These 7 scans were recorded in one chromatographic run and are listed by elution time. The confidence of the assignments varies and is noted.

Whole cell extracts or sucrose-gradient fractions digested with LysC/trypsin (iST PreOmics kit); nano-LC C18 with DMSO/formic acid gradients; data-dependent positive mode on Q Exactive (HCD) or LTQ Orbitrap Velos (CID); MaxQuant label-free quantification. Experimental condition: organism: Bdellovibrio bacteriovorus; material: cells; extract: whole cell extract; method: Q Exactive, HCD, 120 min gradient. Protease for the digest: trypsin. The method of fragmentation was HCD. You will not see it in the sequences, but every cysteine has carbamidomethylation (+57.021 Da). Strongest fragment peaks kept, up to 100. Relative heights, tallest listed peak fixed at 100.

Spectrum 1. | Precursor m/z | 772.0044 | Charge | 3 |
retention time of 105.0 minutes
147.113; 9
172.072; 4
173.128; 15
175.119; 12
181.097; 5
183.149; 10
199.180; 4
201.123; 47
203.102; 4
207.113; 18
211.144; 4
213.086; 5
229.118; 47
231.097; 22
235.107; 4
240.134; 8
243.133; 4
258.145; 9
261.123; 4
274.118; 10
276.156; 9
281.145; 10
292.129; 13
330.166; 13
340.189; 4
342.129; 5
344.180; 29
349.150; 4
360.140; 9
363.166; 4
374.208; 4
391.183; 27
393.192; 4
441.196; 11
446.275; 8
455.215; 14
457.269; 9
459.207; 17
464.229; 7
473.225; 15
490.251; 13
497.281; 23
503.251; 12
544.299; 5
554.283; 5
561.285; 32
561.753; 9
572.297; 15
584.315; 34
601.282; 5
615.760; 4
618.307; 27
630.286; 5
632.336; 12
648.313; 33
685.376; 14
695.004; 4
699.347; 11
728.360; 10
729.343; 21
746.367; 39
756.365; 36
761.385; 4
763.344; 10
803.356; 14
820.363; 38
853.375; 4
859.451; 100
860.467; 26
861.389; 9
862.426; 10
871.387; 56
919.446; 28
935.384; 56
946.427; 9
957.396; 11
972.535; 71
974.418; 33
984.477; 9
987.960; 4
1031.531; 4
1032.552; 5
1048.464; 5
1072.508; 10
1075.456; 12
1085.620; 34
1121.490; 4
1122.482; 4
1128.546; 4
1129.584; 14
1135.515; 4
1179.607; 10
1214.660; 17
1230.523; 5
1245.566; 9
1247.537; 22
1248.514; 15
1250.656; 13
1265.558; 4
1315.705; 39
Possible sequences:
- YPLEDGQGNFGSIDGDSPAAM(ox)R isolated at M+1 (prob. 80%)
- YPLEDGQGN(deam)FGSIDGDSPAAM(ox)R (prob. 10%)
Either deamidation, or the instrument picked a heavier isotope.
Explained peaks, taking the likeliest candidate: 175.119 = y1+, 393.192 = y3+, 464.229 = y4+, 561.285 = y5+, 281.145 = y5++, 648.313 = y6+, 763.344 = y7+, 820.363 = y8+, 935.384 = y9+, 1048.464 = y10+, 1135.515 = y11+, 261.123 = b2+, 374.208 = b3+, 503.251 = b4+, 803.356 = b7+, 974.418 = b9+, 1121.490 = b10+, 1265.558 = b12+, 497.281 = y5-CH4SO+, 584.315 = y6-CH4SO+, 699.347 = y7-CH4SO+, 756.365 = y8-CH4SO+, 871.387 = y9-CH4SO+, 984.477 = y10-CH4SO+, 957.396 = b9-NH3+, 1247.537 = b12-H2O+, 1248.514 = b12-NH3+, 946.427 = a9+, 240.134 = internal PAA, 258.145 = internal GSI, 274.118 = internal FGS-H2O, 292.129 = internal FGS, 340.189 = internal PLE, 455.215 = internal PLED

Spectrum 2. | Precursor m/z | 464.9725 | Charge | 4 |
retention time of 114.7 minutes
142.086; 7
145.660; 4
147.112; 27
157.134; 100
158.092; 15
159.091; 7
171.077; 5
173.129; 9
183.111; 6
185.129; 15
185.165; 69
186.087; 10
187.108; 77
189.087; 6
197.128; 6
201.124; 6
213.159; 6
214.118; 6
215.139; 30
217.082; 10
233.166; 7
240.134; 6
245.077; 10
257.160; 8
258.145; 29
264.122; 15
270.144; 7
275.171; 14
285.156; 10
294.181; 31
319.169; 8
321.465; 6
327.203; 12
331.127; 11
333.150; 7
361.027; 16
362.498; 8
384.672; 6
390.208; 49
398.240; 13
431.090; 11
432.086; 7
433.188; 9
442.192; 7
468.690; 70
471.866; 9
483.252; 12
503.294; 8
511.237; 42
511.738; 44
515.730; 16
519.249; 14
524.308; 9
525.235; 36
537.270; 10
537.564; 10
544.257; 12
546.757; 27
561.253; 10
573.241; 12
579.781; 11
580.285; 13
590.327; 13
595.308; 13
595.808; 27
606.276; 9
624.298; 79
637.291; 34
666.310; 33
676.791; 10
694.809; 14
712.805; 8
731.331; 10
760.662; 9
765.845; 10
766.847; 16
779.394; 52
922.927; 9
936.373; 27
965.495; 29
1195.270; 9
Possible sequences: no confident match

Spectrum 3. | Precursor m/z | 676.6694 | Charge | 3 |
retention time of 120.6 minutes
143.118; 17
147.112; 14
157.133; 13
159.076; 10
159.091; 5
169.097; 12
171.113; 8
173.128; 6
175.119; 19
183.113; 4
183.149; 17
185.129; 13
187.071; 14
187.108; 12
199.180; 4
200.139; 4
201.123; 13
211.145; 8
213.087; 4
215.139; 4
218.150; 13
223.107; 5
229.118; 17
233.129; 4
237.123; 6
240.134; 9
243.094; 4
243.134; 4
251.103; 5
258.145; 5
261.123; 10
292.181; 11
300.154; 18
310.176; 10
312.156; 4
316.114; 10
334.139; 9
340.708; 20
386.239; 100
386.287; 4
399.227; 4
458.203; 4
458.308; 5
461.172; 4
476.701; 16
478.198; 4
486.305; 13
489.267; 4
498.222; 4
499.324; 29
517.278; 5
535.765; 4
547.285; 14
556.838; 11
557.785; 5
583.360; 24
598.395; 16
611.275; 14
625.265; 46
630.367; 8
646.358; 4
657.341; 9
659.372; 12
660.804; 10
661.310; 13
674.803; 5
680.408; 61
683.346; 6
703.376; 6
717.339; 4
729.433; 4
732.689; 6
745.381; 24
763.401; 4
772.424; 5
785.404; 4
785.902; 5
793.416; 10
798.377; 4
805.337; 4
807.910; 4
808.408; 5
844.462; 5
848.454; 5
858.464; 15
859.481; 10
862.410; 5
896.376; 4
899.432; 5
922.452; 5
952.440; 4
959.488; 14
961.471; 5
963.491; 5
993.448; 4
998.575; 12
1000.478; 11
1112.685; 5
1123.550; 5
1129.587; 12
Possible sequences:
- YSTAAGM(ox)SIGIDDMVIPAAK isolated at M+1 (prob. 99%)
Explained peaks: 147.112 = y1+, 218.150 = y2+, 386.239 = y4+, 499.324 = y5+, 598.395 = y6+, 729.433 = y7+, 844.462 = y8+, 959.488 = y9+, 1129.587 = y11+, 251.103 = b2+, 200.139 = y2-H2O+, 201.123 = y2-NH3+, 334.139 = b3-H2O+, 223.107 = a2+, 240.134 = internal PAA, 258.145 = internal SIG, 399.227 = internal IGID, 461.172 = internal DDMV

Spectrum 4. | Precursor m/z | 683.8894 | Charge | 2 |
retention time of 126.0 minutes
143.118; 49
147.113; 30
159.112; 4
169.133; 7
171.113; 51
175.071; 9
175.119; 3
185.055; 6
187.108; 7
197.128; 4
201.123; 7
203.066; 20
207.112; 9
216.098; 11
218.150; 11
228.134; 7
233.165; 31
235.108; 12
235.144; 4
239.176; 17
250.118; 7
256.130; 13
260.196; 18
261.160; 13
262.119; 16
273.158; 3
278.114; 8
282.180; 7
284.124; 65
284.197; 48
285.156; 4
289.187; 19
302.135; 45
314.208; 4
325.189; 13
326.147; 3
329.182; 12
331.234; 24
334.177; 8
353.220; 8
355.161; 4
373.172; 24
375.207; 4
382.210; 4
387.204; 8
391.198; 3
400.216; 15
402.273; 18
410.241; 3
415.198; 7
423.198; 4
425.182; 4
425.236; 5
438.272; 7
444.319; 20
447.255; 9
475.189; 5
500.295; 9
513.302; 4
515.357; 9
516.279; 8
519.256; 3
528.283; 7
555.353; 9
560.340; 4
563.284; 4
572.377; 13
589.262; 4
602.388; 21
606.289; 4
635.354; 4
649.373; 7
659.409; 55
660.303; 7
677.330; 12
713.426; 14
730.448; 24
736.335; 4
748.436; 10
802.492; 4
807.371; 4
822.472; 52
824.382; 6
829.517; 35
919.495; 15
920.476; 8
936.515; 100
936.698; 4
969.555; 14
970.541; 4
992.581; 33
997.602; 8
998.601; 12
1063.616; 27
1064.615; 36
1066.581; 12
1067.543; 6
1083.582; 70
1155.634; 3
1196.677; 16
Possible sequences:
- GLLFNYSQLALK (prob. 99%)
Explained peaks: 147.113 = y1+, 260.196 = y2+, 331.234 = y3+, 444.319 = y4+, 572.377 = y5+, 659.409 = y6+, 822.472 = y7+, 936.515 = y8+, 1083.582 = y9+, 1196.677 = y10+, 171.113 = b2+, 284.197 = b3+, 314.208 = y3-NH3+, 555.353 = y5-NH3+, 919.495 = y8-NH3+, 528.283 = b5-NH3+, 143.118 = a2+, 329.182 = internal SQL, 400.216 = internal SQLA, 425.182 = internal FNY

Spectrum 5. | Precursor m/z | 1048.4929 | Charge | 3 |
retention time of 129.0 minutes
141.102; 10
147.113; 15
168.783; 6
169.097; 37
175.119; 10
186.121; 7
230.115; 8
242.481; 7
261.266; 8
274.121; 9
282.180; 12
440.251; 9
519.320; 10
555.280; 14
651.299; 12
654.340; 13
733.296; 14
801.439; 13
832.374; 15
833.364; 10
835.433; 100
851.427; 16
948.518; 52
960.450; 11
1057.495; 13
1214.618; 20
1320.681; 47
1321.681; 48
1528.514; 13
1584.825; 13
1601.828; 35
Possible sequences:
- LCSGEWVGSM(ox)AMSEPAIGTDVLGMQTTAVK isolated at M+1 (prob. 45%)
- LCSGEWVGSMAM(ox)SEPAIGTDVLGMQTTAVK isolated at M+1 (prob. 45%)
The doubt is over which residue is modified.
Explained peaks, taking the likeliest candidate: 147.113 = y1+, 835.433 = y8+, 948.518 = y9+, 1320.681 = y13+, 801.439 = y16++, 274.121 = b2+, 733.296 = b6+, 1584.825 = y16-NH3+, 141.102 = internal PA-CO, 169.097 = internal PA, 230.115 = internal QT, 282.180 = internal PAI, 440.251 = internal PAIGT, 555.280 = internal PAIGTD, 1321.681 = y13+ M+1

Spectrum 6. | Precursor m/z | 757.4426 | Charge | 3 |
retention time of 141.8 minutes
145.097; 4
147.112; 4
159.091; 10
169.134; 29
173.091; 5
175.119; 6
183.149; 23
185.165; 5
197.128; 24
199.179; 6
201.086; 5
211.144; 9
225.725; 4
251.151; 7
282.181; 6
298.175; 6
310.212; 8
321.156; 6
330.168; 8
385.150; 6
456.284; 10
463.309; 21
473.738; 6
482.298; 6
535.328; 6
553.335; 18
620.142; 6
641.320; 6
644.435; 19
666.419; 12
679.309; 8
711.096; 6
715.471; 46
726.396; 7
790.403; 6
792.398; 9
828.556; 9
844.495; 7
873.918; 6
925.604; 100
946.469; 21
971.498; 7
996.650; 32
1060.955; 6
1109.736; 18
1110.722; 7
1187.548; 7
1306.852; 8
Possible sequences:
- WSELYLATPVIAPIAGTLILK isolated at M+1 (prob. 90%)
Explained peaks: 147.112 = y1+, 644.435 = y6+, 715.471 = y7+, 828.556 = y8+, 925.604 = y9+, 463.309 = y9++, 996.650 = y10+, 1109.736 = y11+, 679.309 = b5+, 792.398 = b6+, 385.150 = b3-H2O+, 946.469 = b8-H2O+, 145.097 = internal AT-CO, 169.134 = internal PV-CO, 173.091 = internal AT, 183.149 = internal PI-CO, 197.128 = internal PV, 211.144 = internal PI, 282.181 = internal IAP, 298.175 = internal TPV, 310.212 = internal PVI, 330.168 = internal SEL, 553.335 = internal PIAGTL, 159.091 = imm(W)

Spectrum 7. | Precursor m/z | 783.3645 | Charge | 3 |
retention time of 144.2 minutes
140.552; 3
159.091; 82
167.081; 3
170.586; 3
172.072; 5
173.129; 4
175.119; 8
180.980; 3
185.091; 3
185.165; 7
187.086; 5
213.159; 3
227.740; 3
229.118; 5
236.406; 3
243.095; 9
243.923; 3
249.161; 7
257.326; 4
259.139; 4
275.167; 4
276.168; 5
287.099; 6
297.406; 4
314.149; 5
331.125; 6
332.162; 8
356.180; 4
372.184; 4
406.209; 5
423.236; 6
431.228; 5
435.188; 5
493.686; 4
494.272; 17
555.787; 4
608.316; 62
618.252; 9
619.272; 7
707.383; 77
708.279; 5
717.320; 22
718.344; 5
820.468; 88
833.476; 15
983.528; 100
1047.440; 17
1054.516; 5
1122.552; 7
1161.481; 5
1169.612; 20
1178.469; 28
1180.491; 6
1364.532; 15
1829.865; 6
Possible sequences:
- GGGDPSFVSENMWYLVNAFTR isolated at M+1 (prob. 99%)
Explained peaks: 175.119 = y1+, 276.168 = y2+, 423.236 = y3+, 494.272 = y4+, 608.316 = y5+, 707.383 = y6+, 820.468 = y7+, 983.528 = y8+, 1169.612 = y9+, 172.072 = b3+, 287.099 = b4+, 618.252 = b7+, 717.320 = b8+, 1047.440 = b11+, 1178.469 = b12+, 259.139 = y2-NH3+, 406.209 = y3-NH3+, 167.081 = internal PS-H2O, 185.091 = internal PS, 185.165 = internal LV-CO, 213.159 = internal LV, 314.149 = internal PSF-H2O, 331.125 = internal SEN, 332.162 = internal PSF, 431.228 = internal PSFV, 159.091 = imm(W)